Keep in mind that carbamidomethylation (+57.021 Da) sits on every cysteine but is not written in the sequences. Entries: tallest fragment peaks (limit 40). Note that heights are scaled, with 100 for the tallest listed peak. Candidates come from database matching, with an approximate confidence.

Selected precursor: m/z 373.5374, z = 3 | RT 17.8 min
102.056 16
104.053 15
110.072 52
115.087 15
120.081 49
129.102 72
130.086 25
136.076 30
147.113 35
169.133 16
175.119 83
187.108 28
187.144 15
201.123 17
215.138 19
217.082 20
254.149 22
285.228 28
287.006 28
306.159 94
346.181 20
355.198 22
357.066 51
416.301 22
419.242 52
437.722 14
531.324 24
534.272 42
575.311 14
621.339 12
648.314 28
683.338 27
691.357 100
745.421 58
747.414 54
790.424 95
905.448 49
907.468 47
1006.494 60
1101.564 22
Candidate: QK[+14.0157]TVNDLMR, probability 0.90
Modifications: methylation on K2 | Elemental formula: C46H83N15O15S | Calculated mass: 1117.5914 Da | Share of listed intensity explained: 26% | Cleavages seen: 5 of 8 | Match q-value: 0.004 | From protein: CBS domain containing protein (ACA1_382260, L8GVX6) | Protein positions: 155-163 | Measured neutral mass: 1117.590 Da | Residues whose order the peaks leave open: Q1-V4
Fragment assignments: imm M = 104.053, y1 = 175.119, b2-NH3 = 254.149, y2 = 306.159, b3-NH3 = 355.198, y3 = 419.242, y4 = 534.272, y5 = 648.314, b6-NH3 = 683.338

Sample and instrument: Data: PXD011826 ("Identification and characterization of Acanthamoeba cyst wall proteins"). Sample species: Acanthamoeba castellanii str. Neff. The protease used was trypsin.